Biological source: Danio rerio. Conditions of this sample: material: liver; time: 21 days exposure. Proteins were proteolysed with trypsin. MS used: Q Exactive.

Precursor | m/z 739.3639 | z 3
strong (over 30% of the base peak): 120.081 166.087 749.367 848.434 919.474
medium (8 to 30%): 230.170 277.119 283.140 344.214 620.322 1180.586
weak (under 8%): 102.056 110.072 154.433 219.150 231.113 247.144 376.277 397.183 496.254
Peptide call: [+229.1629]-NFEEVAFNPANNVFVEF, 90%
Modifications: a TMT 6/10/11-plex tag on the N-terminus | Elemental formula: C101[13C]4H147N22[15N]O30 | Backbone bonds with an ion: 7 of 16 | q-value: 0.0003 | Protein match: Protein disulfide-isomerase (p4hb, A0A0R4IPV5) | Measured neutral mass: 2215.070 Da | Specificity: one end was not made by the enzyme | Stretches of unproven order: F2-E3, F7-N8, P9-E16
Fragment matches: imm. E 102.056, imm. F 120.081, y1+ 166.087, int VF-CO 219.150, whole tag 230.170, int VF 247.144, y2-H2O+ 277.119, int NPA 283.140, b1+ 344.214, int NPAN 397.183, int PANNV 496.254, b3+ 620.322, b4+ 749.367, b5+ 848.434, b6+ 919.474, b8+ 1180.586